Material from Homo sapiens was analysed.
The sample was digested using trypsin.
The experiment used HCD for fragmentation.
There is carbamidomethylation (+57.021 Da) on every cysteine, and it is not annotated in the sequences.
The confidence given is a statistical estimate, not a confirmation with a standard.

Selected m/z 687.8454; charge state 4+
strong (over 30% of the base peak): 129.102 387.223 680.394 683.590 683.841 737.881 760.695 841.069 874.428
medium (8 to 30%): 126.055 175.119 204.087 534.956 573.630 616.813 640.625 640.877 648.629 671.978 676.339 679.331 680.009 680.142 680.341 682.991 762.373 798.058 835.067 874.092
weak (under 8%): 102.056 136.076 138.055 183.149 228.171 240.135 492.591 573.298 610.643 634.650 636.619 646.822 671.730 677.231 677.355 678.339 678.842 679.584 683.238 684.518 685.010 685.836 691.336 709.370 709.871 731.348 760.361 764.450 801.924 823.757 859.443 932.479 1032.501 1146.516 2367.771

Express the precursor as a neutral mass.
Neutral mass: 2747.352 Da; formula: (m/z − 1.00728) × 4.

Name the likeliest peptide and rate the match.
KVELSESEEDKGGKMAAADSVQQRR 99%

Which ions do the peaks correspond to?
- 102.056: immonium E
- 175.119: y1
- 228.171: b2
- 387.223: y6²⁺
- 534.956: y15³⁺
- 573.298: y16³⁺
- 616.813: y11²⁺
- 683.590: precursor-NH3⁴⁺
- 683.841: precursor-NH3⁴⁺ iso1
- 709.370: y13²⁺
- 709.871: y13²⁺ iso1
- 731.348: y20³⁺
- 737.881: y14²⁺
- 760.361: y21³⁺
- 798.058: y22³⁺
- 801.924: y15²⁺
- 841.069: y23³⁺
- 859.443: y16²⁺
- 874.092: y24³⁺
- 874.428: y24³⁺ iso1
- 1146.516: b10

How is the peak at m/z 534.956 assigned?
m/z 534.956 is due to y15³⁺, that is, the last 15 residues (KGGKMAAADSVQQRR), charge 3+.